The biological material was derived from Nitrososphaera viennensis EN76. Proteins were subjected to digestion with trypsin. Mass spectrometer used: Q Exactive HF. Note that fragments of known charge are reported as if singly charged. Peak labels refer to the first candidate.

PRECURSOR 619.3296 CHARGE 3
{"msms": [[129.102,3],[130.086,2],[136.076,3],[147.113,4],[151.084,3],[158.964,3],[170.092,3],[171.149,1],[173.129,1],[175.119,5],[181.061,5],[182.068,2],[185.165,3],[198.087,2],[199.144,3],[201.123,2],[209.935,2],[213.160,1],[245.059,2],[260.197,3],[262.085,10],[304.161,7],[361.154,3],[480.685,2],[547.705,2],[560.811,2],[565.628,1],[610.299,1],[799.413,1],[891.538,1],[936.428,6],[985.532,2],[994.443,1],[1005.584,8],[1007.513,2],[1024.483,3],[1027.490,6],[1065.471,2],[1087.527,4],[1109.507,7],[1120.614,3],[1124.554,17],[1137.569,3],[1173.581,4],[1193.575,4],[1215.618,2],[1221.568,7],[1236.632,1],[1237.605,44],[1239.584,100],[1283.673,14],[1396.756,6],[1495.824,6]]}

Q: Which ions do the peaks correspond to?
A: 147.113 [y1]; 260.197 [y2]; 891.538 [y8]; 1005.584 [y10]; 1120.614 [y11]; 560.811 [y11++]; 1283.673 [y12]; 1396.756 [y13]; 1495.824 [y14]; 262.085 [b2]; 361.154 [b3]; 129.102 [y1-H2O]; 130.086 [y1-NH3]; 198.087 [b2-CH4SO]; 245.059 [b2-NH3]; 136.076 [imm Y]

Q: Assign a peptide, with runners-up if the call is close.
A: NM(ox)VVIYDGGPHANLVLK
Est. probability: 0.99
Other possibilities: none

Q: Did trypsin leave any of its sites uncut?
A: Zero.

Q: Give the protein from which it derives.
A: Putative amino acid transporter (NVIE_026360, A0A060HP80), residues 643 to 659.

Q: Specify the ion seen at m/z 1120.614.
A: m/z 1120.614 is labelled y11, which refers to the last 11 residues (DGGPHANLVLK), charge 1+.

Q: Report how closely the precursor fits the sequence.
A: The m/z calculates to 619.3293, so the error is +0.4 ppm.